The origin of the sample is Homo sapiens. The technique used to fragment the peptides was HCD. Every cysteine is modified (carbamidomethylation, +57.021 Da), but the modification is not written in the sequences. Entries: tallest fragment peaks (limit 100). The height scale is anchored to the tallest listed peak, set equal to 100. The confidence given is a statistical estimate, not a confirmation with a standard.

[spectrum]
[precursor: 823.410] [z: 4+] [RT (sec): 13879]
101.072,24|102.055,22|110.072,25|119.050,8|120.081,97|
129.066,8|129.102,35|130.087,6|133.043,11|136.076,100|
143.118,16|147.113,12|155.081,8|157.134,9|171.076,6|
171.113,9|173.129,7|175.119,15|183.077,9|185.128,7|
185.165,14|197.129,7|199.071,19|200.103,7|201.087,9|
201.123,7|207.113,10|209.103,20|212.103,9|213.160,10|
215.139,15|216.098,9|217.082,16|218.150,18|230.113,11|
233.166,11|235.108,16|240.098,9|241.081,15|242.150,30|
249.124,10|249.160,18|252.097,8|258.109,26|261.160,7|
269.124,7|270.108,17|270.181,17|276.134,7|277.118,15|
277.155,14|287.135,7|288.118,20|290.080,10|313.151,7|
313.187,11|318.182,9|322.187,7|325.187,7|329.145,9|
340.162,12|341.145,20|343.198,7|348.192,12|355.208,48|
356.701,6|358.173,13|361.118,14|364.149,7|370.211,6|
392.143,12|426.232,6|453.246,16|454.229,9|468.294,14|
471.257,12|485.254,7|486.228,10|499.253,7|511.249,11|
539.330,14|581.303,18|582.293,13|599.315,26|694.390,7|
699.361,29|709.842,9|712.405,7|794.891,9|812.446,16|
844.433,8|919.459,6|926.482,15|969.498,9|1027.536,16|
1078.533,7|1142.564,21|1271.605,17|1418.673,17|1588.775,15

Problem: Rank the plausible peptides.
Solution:
- QSAAIGALQEASEAYLVGLFEDTNLCAIHAK | 90%

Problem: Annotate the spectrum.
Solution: 147.11 = y1, 218.15 = y2, 355.21 = y3, 468.29 = y4, 539.33 = y5, 699.36 = y6, 812.45 = y7, 926.48 = y8, 1027.54 = y9, 1142.56 = y10, 1271.61 = y11, 1418.67 = y12, 709.84 = y12++, 1588.78 = y14, 794.89 = y14++, 844.43 = y15++, 216.10 = b2, 287.14 = b3, 358.17 = b4, 471.26 = b5, 599.32 = b7, 712.41 = b8, 969.50 = b10, 129.10 = y1-H2O, 130.09 = y1-NH3, 201.12 = y2-NH3, 199.07 = b2-NH3, 269.12 = b3-H2O, 270.11 = b3-NH3, 340.16 = b4-H2O, 341.15 = b4-NH3, 453.25 = b5-H2O, 454.23 = b5-NH3, 581.30 = b7-H2O, 582.29 = b7-NH3, 694.39 = b8-H2O, 101.07 = a1, 129.07 = int. GA, 143.12 = int. IG-CO, 157.13 = int. AI-CO, 171.11 = int. IG, 183.08 = int. EA-H2O, 185.13 = int. AI, 185.17 = int. LV-CO, 201.09 = int. EA, 207.11 = int. AY-CO, 209.10 = int. HA, 212.10 = int. SAA-H2O, 213.16 = int. LV, 217.08 = int. SE, 230.11 = int. SAA, 233.17 = int. LF-CO, 235.11 = int. AY, 240.10 = int. QE-H2O, 242.15 = int. LQ, 249.12 = int. FE-CO, 249.16 = int. YL-CO, 258.11 = int. QE, 261.16 = int. LF, 270.18 = int. LVG, 277.12 = int. FE, 277.16 = int. YL, 288.12 = int. EAS, 313.19 = int. ALQ, 318.18 = int. GLF, 322.19 = int. AIH, 329.15 = int. QEA, 343.20 = int. SAAI, 348.19 = int. AYL, 364.15 = int. EAY, 370.21 = int. GALQ, 392.14 = int. FED, 102.06 = immonium E, 110.07 = immonium H, 120.08 = immonium F, 133.04 = immonium C(cam), 136.08 = immonium Y

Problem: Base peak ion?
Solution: The ion at m/z 136.076 is immonium Y, corresponding to the immonium ion of tyrosine.

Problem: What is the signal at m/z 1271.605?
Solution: m/z 1271.605 is assigned as y11, that is, the last 11 residues (EDTNLCAIHAK), charge 1+.